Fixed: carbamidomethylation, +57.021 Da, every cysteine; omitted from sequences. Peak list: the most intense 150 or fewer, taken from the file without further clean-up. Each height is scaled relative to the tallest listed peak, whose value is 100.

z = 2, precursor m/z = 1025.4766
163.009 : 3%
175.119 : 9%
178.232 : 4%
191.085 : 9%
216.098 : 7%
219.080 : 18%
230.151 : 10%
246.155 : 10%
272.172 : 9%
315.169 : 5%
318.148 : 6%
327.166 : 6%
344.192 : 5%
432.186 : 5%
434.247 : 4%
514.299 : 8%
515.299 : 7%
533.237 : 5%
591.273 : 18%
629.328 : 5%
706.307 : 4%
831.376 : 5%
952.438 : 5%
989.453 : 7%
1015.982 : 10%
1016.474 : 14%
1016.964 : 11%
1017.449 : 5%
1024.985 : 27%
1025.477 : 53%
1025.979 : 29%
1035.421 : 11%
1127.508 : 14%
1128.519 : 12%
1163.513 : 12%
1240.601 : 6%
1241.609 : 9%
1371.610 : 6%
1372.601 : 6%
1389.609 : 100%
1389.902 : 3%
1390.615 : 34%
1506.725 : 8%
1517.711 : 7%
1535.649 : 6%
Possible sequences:
  SMVNTKPEKAEEDSEEAR (0.99)
Error: +3.2 ppm | Intensity explained: 67% | Cleavages seen: 11 of 17 | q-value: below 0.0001 | Neutral mass: 2048.939 Da | Order taken from the database: S1-M2, P7-E8, A10-E12, S14-E16
Peak identities: y12 = 1389.609 | precursor++ = 1025.477 | y12 isotope = 1390.615 | precursor++ isotope = 1025.979 | y5 = 591.273 | b2 = 219.080 | precursor-H2O++ = 1016.474 | y10 = 1163.513 | y9 = 1035.421 | int. TK = 230.151 | y2 = 246.155 | y1 = 175.119 | a2 = 191.085 | y13 = 1517.711 | int. NT = 216.098 | b3 = 318.148 | y12-H2O = 1371.610 | b5 = 533.237 | int. NTK = 344.192 | b4 = 432.186 | y6 = 706.307

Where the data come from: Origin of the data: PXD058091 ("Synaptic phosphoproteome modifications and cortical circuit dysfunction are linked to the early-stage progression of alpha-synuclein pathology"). The sample was sourced from Mus musculus. The sample: strain: C57; material: sensorimotor cortex homogenate; treatment: alpha-synuclein preformed fibrils; time: 3 months post-injection; extract: phosphopeptide enrichment (PolyMAC). Enzyme used for proteolysis: trypsin. Peptides were fragmented with HCD and the spectra were recorded on Orbitrap Fusion Lumos.